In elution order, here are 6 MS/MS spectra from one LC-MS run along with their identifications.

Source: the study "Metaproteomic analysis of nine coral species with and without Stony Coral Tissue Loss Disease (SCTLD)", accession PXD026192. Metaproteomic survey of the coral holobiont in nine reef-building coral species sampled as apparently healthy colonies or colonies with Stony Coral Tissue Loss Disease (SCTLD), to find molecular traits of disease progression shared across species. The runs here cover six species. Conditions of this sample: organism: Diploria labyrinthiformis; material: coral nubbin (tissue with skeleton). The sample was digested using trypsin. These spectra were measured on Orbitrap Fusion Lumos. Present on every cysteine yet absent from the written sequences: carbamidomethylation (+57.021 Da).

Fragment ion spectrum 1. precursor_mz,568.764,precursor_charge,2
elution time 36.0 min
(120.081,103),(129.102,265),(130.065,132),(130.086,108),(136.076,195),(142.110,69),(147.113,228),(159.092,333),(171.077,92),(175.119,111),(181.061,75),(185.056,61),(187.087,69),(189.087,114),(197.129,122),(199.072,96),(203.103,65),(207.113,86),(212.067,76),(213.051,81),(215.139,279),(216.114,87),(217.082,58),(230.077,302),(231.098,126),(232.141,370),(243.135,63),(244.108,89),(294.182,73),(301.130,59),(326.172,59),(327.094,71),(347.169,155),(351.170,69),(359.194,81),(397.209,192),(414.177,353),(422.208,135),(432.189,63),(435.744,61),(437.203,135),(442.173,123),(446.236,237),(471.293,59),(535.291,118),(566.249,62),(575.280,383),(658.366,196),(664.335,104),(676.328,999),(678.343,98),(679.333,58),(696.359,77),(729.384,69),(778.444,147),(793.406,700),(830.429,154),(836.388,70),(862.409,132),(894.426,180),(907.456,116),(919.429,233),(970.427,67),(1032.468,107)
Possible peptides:
1. DNNPESSFVK: fairly high, 90%
Modified residues: none
Peak labels:
mz,ion
120.081,imm. F
129.102,y(1)-H2O
130.086,y(1)-NH3
147.113,y(1)
212.067,b(2)-H2O
213.051,b(2)-NH3
230.077,b(2)
327.094,b(3)-NH3
397.209,y(7)²⁺
678.343,y(6)-H2O
679.333,y(6)-NH3
696.359,y(6)
793.406,y(7)
907.456,y(8)

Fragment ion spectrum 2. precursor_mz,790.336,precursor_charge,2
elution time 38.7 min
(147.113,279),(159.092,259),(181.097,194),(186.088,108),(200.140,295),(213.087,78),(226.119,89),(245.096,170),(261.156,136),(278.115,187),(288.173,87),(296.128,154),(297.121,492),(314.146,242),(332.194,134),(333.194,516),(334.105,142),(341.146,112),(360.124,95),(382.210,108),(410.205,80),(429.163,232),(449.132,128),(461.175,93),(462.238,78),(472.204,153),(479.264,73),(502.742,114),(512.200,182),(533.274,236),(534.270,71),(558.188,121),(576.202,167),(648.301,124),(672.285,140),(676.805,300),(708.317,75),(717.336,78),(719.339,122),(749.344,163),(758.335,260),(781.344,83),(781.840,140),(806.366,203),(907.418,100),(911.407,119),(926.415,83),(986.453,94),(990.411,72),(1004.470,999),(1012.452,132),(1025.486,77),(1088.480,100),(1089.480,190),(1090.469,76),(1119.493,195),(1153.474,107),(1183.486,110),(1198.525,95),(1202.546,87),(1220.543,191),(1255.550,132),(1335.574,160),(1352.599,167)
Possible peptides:
1. M[Oxidation]PDTDPTASDAEWK: high, 98%
Modified residues: oxidation on M1
Peak labels:
mz,ion
147.113,y(1)
159.092,imm. W
181.097,b(2)-CH4SO
213.087,internal PD
245.096,b(2)
333.194,y(2)
360.124,b(3)
429.163,internal PDTD
461.175,b(4)
462.238,y(3)
472.204,internal PTASD
502.742,y(9)²⁺
512.200,b(5)-CH4SO
533.274,y(4)
558.188,b(5)-H2O
576.202,b(5)
648.301,y(5)
758.335,p-CH4SO²⁺
781.344,b(8)-CH4SO
806.366,y(7)
907.418,y(8)
986.453,y(9)-H2O
1004.470,y(9)
1119.493,y(10)
1183.486,b(12)-CH4SO
1202.546,y(11)-H2O
1220.543,y(11)
1335.574,y(12)

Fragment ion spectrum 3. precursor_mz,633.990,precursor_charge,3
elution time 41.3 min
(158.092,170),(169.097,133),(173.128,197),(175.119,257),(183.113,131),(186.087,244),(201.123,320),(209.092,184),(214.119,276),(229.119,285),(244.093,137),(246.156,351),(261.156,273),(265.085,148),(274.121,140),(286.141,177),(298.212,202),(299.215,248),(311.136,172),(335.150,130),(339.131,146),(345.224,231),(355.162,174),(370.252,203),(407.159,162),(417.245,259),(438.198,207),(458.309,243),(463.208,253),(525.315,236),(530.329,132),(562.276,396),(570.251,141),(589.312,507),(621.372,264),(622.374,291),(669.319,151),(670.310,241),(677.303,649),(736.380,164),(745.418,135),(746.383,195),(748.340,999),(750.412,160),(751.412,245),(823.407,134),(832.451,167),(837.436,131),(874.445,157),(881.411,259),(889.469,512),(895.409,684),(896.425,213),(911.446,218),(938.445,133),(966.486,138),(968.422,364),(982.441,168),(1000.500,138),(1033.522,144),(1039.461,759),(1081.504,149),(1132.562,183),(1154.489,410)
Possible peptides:
1. VNPDGSVVDQGSTNLGVNK: fairly high, 90%
Modified residues: none
Peak labels:
mz,ion
214.119,b(2)
261.156,y(2)
417.245,y(4)
530.329,y(5)
570.251,b(6)
669.319,b(7)
745.418,y(7)
832.451,y(8)
889.469,y(9)
1000.500,y(10)-NH3
1132.562,y(11)

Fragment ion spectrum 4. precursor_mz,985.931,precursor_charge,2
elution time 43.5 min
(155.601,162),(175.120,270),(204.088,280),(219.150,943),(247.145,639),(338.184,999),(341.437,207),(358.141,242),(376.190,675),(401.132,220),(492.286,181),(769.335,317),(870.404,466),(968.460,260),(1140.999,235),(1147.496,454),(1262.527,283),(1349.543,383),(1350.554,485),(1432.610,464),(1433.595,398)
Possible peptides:
1. FVEVM[Oxidation]SDYNTTQSDYR: high, 99%
Modified residues: oxidation on M5
Peak labels:
mz,ion
175.120,y(1)
219.150,a(2)
247.145,b(2)
338.184,y(2)
376.190,b(3)
769.335,y(6)
870.404,y(7)
1147.496,y(9)
1262.527,y(10)
1349.543,y(11)
1350.554,y(11) 13C
1432.610,y(12)-CH4SO

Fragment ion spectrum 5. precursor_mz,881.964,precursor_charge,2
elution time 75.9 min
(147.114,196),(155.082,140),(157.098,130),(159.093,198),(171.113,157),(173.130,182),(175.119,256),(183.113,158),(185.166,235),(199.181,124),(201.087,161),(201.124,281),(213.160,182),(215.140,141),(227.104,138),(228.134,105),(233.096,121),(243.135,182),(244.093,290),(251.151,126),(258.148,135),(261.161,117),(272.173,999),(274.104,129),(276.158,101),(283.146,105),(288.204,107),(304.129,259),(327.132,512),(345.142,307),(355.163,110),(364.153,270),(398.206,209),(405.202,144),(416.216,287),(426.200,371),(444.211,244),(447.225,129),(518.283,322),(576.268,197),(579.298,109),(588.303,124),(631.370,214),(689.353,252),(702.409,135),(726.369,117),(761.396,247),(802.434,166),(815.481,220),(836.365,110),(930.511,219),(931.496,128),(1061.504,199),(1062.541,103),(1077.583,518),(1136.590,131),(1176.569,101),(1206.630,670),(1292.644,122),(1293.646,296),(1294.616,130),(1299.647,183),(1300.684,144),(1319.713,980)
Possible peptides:
1. AGDTVIEFDLALLEEK: high, 99%
Modified residues: none
Peak labels:
mz,ion
147.114,y(1)
173.130,internal TV-CO
183.113,internal TV-H2O
185.166,internal VI-CO
201.124,internal TV
213.160,internal VI
215.140,internal IE-CO
243.135,internal IE
244.093,b(3)
258.148,y(2)-H2O
274.104,internal GDT
276.158,y(2)
327.132,b(4)-H2O
345.142,b(4)
405.202,y(3)
416.216,a(5)
426.200,b(5)-H2O
444.211,b(5)
447.225,internal FDLA
518.283,y(4)
631.370,y(5)
702.409,y(6)
815.481,y(7)
930.511,y(8)
1061.504,b(10)
1077.583,y(9)
1206.630,y(10)
1319.713,y(11)

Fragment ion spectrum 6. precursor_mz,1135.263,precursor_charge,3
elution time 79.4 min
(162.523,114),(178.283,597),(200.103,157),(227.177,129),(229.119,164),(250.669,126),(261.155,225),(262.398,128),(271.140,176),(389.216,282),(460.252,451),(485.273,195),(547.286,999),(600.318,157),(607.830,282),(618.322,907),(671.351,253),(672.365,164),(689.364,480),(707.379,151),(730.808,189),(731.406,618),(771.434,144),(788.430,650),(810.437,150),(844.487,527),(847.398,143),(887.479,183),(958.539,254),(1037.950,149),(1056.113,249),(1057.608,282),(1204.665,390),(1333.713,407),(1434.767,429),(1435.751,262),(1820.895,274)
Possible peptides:
1. FGVTAAAAVVAGGAAAGAAVEEQTEFNVILASAGANK: fairly high, 90%
Modified residues: none
Peak labels:
mz,ion
200.103,internal GAA
227.177,internal IL
229.119,internal VE
261.155,y(2)
271.140,internal GAAA
389.216,y(4)
460.252,y(5)
547.286,b(6)
600.318,b(7)-H2O
618.322,b(7)
671.351,b(8)-H2O
689.364,b(8)
731.406,y(8)
788.430,b(9)
844.487,y(9)
958.539,b(11)
1057.608,y(11)
1204.665,y(12)
1333.713,y(13)
1434.767,y(14)
1820.895,y(17)